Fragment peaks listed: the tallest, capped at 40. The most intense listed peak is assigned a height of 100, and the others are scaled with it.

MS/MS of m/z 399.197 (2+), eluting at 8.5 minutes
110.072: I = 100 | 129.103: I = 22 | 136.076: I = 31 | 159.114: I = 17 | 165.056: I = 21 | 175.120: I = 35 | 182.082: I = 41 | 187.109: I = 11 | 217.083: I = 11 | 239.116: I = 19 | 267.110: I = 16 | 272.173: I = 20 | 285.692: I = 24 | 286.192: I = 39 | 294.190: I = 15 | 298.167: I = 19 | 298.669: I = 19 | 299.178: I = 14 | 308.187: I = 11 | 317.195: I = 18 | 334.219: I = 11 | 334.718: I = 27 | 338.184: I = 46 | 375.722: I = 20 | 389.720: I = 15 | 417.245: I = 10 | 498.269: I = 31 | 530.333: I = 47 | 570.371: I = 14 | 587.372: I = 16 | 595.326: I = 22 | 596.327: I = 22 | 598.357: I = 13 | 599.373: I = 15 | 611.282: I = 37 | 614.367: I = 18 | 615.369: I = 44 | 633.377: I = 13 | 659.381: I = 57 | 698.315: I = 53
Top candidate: VSSADYR - good, 95%
Formula: C33H52N10O13; Theoretical neutral mass: 796.3715 Da; Bond coverage: 4 of 6; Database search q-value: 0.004; Observed mass: 796.379 Da; Peptide ends: one end was not made by the enzyme; Residues whose order the peaks leave open: S3-D5
Interpreted peaks: 698.315 y6; 338.184 y2; 611.282 y5; 175.120 y1; 136.076 Y immonium; 159.114 a2; 187.109 b2

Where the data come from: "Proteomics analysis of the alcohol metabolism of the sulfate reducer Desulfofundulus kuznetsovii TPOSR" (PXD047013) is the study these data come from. The sample material stems from Desulfofundulus sp. TPOSR. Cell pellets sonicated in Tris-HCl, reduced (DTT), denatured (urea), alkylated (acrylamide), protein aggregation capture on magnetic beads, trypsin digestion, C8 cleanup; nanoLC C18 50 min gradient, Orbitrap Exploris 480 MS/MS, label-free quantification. Recorded for this sample: strain: TPOSR (DSM 110707); genome: GCF_011393055.1; material: cells; treatment: methanol (20 mM) as electron donor; time: mid-exponential phase. Enzyme: trypsin. Acquired on Orbitrap Exploris 480 with HCD.